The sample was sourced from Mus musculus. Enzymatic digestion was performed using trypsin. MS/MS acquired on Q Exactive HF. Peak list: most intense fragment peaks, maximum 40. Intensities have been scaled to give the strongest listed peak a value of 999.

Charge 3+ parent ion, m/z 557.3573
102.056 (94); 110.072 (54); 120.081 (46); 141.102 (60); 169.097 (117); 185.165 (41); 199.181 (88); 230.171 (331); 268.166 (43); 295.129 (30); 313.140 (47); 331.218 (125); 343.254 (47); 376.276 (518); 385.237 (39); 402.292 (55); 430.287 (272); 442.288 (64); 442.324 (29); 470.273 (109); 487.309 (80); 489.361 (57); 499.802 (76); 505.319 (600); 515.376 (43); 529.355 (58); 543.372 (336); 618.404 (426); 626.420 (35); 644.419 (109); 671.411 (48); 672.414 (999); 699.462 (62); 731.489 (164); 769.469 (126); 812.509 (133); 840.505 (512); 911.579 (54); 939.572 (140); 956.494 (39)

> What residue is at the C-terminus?
The residue is lysine (K).

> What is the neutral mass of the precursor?
A neutral mass of 1669.050 Da follows from (m/z − 1.00728) × 3.

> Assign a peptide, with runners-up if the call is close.
- (tmt)-TVLEPAVIIEK(tmt) (secure)

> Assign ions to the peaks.
* 102.056 = immonium E
* 141.102 = int PA-CO
* 169.097 = int PA
* 230.171 = cleaved tag
* 268.166 = int PAV
* 331.218 = b1
* 376.276 = y1
* 402.292 = a2
* 430.287 = b2
* 487.309 = y2-H2O
* 505.319 = y2
* 515.376 = a3
* 543.372 = b3
* 618.404 = y3
* 644.419 = a4
* 672.414 = b4
* 731.489 = y4
* 769.469 = b5
* 812.509 = a6
* 840.505 = b6
* 911.579 = a7
* 939.572 = b7